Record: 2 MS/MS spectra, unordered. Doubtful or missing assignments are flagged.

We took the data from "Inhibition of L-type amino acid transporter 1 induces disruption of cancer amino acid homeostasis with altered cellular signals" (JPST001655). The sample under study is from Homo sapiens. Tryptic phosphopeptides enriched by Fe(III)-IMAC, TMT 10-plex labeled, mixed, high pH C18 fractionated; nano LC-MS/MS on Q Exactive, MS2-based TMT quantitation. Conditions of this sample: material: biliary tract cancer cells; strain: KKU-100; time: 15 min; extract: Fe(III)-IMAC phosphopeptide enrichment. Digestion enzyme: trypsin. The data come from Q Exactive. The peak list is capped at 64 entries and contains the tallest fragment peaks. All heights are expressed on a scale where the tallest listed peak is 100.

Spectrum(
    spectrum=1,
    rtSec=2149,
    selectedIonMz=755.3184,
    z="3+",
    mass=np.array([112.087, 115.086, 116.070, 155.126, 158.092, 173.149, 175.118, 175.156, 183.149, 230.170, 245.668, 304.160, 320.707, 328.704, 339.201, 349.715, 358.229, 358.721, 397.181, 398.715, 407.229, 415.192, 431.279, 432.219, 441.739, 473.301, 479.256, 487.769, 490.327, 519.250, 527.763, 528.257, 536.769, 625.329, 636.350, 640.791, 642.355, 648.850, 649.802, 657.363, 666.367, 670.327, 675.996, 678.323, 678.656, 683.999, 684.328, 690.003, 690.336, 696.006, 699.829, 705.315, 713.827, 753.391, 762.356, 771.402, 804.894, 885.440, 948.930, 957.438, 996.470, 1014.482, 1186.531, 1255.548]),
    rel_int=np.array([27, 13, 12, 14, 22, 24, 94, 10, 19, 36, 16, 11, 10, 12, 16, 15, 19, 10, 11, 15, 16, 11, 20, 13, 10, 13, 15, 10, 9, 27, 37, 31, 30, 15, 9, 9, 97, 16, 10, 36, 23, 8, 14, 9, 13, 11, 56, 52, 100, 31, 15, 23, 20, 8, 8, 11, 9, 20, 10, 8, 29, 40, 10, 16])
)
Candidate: [+229.1629]-SRS[+79.9663]RDS[+79.9663]GDENEPIQER, probability 0.55 / [+229.1629]-S[+79.9663]RSRDS[+79.9663]GDENEPIQER, probability 0.35
Peak labels for the first candidate: 175.118 = y1 | 304.160 = y2 | 432.219 = y3 | 642.355 = y5 | 771.402 = y6 | 885.440 = y7 | 1014.482 = y8 | 1186.531 = y10 | 473.301 = b2 | 158.092 = y1-NH3 | 415.192 = y3-NH3 | 625.329 = y5-NH3 | 753.391 = y6-H2O | 996.470 = y8-H2O | 1255.548 = y11-H3PO4 | 349.715 = b4-H3PO4++ | 407.229 = b5-H3PO4++ | 339.201 = PIQ internal | 112.087 = imm R-NH3 | 230.170 = whole tag

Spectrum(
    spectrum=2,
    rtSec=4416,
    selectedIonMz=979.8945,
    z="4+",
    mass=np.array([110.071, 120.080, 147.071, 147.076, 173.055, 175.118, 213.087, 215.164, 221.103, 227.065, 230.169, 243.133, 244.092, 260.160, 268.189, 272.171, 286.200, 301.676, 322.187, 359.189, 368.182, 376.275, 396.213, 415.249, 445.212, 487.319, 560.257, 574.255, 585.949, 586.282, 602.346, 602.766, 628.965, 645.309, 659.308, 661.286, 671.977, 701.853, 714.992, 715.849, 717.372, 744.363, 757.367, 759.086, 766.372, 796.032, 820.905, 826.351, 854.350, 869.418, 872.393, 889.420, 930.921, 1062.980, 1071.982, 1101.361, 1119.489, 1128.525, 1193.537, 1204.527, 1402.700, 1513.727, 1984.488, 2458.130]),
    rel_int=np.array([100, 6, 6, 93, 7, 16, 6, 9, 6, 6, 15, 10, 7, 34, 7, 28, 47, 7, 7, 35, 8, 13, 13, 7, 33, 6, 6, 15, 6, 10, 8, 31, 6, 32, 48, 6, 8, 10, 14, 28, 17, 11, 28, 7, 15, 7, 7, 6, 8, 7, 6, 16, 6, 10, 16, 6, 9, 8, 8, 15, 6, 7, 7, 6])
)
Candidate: [+229.1629]-TRDDGDEEGLLTHSEEELEHS[+79.9663]QDT[+79.9663]DADDGALQ, probability 0.50 / [+229.1629]-TRDDGDEEGLLTHS[+79.9663]EEELEHS[+79.9663]QDTDADDGALQ, probability 0.15 / [+229.1629]-TRDDGDEEGLLTHS[+79.9663]EEELEHSQDT[+79.9663]DADDGALQ, probability 0.10 / [+229.1629]-TRDDGDEEGLLT[+79.9663]HSEEELEHS[+79.9663]QDTDADDGALQ, probability 0.05
Peak labels for the first candidate: 147.076 = y1 | 260.160 = y2 | 487.319 = b2 | 602.346 = b3 | 301.676 = b3++ | 717.372 = b4 | 359.189 = b4++ | 889.420 = b6 | 445.212 = b6++ | 574.255 = b8++ | 1204.527 = b9 | 602.766 = b9++ | 659.308 = b10++ | 715.849 = b11++ | 766.372 = b12++ | 585.949 = b14+++ | 628.965 = b15+++ | 671.977 = b16+++ | 1071.982 = b17++ | 714.992 = b17+++ | 1128.525 = b18++ | 243.133 = y2-NH3 | 757.367 = b5-NH3 | 872.393 = b6-NH3 | 1513.727 = b12-H2O | 869.418 = b14-H2O++ | 1062.980 = b17-H2O++ | 173.055 = DG internal | 244.092 = QD internal | 110.071 = imm H | 230.169 = whole tag | 586.282 = b14+++ M+1